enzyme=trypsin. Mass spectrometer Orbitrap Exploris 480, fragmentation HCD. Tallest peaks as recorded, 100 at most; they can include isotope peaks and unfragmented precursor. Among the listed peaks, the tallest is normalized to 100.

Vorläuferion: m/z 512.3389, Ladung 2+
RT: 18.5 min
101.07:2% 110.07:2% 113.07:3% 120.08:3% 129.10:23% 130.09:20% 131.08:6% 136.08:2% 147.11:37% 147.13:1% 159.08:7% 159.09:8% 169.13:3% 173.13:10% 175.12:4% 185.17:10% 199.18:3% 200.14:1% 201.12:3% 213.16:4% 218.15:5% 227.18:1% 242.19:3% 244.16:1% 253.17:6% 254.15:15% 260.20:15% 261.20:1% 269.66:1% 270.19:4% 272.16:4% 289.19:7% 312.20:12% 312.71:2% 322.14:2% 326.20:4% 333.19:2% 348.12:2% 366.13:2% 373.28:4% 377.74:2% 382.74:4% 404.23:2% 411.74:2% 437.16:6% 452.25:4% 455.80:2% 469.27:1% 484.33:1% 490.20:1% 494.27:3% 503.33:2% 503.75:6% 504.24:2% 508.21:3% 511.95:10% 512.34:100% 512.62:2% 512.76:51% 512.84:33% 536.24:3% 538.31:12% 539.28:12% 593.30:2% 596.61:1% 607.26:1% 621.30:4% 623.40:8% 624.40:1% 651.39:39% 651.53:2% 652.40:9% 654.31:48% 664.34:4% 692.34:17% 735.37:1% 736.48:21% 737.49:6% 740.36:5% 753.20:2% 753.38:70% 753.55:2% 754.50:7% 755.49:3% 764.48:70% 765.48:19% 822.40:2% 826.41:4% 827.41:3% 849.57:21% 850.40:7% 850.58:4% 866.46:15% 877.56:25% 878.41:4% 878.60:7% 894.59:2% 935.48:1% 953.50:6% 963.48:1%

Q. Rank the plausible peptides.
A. IRPNGILIK [99%]

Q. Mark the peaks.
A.
147.11: y1
260.20: y2
373.28: y3
377.74: y7 2+
455.80: y8 2+
270.19: b2
538.31: b5
269.66: b5 2+
651.39: b6
326.20: b6 2+
764.48: b7
382.74: b7 2+
877.56: b8
129.10: y1-H2O
130.09: y1-NH3
242.19: y2-H2O
253.17: b2-NH3
623.40: a6
736.48: a7
849.57: a8
503.33: precursor-H2O 2+
261.20: y2 isotope
624.40: a6 isotope
652.40: b6 isotope
737.49: a7 isotope
765.48: b7 isotope
Likely also present: ASIVDSYAAK (2+), giving b2 159.08, y2 218.15, b3 272.16, y3 289.19, y4 452.25, y5 539.28, y6 654.31, y7 753.38, y8 866.46, y9 953.50